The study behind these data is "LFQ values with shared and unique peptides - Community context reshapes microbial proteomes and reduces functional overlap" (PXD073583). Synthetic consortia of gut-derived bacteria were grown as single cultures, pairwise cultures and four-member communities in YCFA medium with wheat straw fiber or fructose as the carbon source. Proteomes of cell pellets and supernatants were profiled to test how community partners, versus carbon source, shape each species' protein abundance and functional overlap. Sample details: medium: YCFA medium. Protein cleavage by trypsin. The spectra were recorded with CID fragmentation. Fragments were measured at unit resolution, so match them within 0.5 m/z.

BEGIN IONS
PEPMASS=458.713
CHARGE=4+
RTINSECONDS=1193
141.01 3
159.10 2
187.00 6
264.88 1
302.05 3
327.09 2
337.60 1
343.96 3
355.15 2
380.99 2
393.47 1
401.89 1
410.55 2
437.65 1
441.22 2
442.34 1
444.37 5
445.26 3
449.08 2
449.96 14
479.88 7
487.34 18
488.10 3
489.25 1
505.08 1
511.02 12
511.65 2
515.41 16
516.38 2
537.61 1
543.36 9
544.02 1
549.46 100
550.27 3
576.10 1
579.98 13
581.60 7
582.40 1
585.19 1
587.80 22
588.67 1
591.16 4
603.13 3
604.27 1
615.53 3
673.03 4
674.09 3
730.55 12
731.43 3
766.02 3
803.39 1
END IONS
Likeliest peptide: ADDADDAEAATEEKPKR
Chance of being right: 0.99
Alternatives: none in contention
PTMs: none; Bond coverage: 10 of 16; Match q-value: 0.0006; Source protein: Trigger factor (tig, A0A1M6FL79); Organism: Butyrivibrio fibrisolvens; Neutral mass: 1830.823 Da; Order taken from the database: T11-R17
Identified fragments: 159.10 = a2; 187.00 = b2; 302.05 = b3; 355.15 = b4-18; 444.37 = y7^2; 479.88 = y8^2; 487.34 = y13^3; 511.02 = y14^3; 515.41 = y9^2; 543.36 = y15-18^3; 549.46 = y15^3; 579.98 = y10^2; 587.80 = y16^3; 603.13 = b6; 604.27 = b6 13C; 615.53 = y11^2; 673.03 = y12^2; 730.55 = y13^2; 766.02 = y14^2